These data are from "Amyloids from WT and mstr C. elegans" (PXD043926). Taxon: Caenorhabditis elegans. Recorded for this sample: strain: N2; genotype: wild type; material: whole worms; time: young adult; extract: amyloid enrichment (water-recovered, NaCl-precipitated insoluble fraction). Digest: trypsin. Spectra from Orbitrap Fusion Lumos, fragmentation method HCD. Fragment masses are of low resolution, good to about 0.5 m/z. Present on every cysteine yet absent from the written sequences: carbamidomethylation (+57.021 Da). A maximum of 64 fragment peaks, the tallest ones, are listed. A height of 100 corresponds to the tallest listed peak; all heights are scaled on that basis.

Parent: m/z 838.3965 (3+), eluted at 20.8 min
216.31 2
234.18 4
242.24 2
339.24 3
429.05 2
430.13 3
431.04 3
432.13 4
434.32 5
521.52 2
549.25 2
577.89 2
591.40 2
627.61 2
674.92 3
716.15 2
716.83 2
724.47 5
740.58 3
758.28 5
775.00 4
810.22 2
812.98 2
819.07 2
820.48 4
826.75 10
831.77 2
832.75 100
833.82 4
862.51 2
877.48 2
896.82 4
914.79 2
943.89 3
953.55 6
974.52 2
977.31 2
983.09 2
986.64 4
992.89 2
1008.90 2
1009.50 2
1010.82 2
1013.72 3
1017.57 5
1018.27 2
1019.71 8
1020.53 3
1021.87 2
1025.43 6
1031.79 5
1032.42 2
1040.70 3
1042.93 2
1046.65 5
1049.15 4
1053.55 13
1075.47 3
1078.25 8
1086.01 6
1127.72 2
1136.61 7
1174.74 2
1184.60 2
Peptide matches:
1. QLTHQLEDAEERADQAEN[Deamidated]SLSK - 95%
Mods: deamidation on N18; Mass error: -0.0 ppm; Intensity explained: 19%; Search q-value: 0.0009; Order not fixed by the main ion series: Q1-L2, E7-D8, A9-E10, E11-E17, S19-L20, S21-K22
Labelled peaks:
  234.18 y2
  434.32 y4
  674.92 y12++
  775.00 y14++
  896.82 y16++
  953.55 y17++
  983.09 b17++
  1017.57 y18++
  1019.71 b9-NH3
  1020.53 b9-NH3 iso1
  1040.70 b18++
  1086.01 y19++
  1136.61 y20++